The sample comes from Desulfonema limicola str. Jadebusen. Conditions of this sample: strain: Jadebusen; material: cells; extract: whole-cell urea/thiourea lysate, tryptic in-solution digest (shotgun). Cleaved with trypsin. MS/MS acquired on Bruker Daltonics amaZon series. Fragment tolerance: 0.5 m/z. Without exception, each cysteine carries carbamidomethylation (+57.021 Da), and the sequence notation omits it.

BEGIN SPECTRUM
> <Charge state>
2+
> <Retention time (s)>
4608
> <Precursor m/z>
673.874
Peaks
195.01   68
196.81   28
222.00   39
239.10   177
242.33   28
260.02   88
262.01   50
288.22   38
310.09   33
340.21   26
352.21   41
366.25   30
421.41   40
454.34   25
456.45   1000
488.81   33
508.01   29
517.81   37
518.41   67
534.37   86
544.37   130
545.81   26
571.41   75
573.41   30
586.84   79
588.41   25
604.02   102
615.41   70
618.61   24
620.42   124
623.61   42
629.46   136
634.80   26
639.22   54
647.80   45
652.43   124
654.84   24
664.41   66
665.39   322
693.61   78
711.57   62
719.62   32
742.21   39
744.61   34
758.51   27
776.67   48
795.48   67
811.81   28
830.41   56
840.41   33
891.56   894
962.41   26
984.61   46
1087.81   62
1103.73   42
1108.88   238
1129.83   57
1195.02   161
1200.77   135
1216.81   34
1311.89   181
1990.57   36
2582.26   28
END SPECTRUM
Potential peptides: {"THLSLSHDPVIK": "99%"}
PTMs: none; Elemental formula: C60H99N17O18; Intensity explained: 55%; Bond coverage: 9 of 11; Protein match: Formate--tetrahydrofolate ligase (fhs, A0A975GHH4); Location: 519-530; Species: Desulfonema limicola; Precursor neutral mass: 1345.733 Da; Order taken from the database: S4-L5, P9-V10
Annotation: [(260.02, "y2"), (456.45, "y4"), (571.41, "y5"), (795.48, "y7"), (1108.88, "y10"), (623.61, "y11(2+)"), (239.10, "b2"), (352.21, "b3"), (639.22, "b6"), (776.67, "b7"), (891.56, "b8"), (1087.81, "b10"), (544.37, "b10(2+)"), (1200.77, "b11"), (242.33, "y2-H2O"), (421.41, "b4-H2O"), (534.37, "b5-H2O"), (758.51, "b7-H2O")]